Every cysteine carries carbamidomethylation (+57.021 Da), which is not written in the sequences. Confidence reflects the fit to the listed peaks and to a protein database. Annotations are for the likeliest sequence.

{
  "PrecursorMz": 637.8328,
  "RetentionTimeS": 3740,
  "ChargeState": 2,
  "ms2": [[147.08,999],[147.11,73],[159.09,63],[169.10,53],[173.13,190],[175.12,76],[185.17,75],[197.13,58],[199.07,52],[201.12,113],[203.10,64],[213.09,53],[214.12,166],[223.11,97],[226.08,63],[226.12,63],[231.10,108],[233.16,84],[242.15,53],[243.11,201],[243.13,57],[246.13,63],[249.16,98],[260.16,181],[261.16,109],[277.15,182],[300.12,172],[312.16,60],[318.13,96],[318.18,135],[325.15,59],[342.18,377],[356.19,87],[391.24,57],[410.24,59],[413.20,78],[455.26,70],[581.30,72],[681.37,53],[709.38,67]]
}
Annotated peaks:
mz,ion
147.08,y1+
342.18,b3+
243.11,internal-NQ
173.13,internal-VT-CO
260.16,y2+
300.12,internal-TES-H2O
214.12,b2+
201.12,internal-VT
231.10,internal-TE
318.13,internal-TES
356.19,internal-NQI
581.30,b6-H2O+
455.26,b4+
203.10,internal-TE-CO
325.15,b3-NH3+
243.13,y2-NH3+
213.09,internal-TE-H2O
242.15,y2-H2O+
Assignment: VNQIGSVTESLQ
Chance of being right: 0.65
Other candidates: VNQIGSVTESIQ (prob. 0.20)
These differ only by I and L, which have the same mass.
Precursor neutral mass: 1273.651 Da

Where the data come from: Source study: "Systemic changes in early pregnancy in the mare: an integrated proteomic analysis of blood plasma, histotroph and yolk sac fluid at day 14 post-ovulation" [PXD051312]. Sampled organism(s): Equus caballus. Enzyme used for proteolysis: trypsin. Precursors were fragmented using HCD.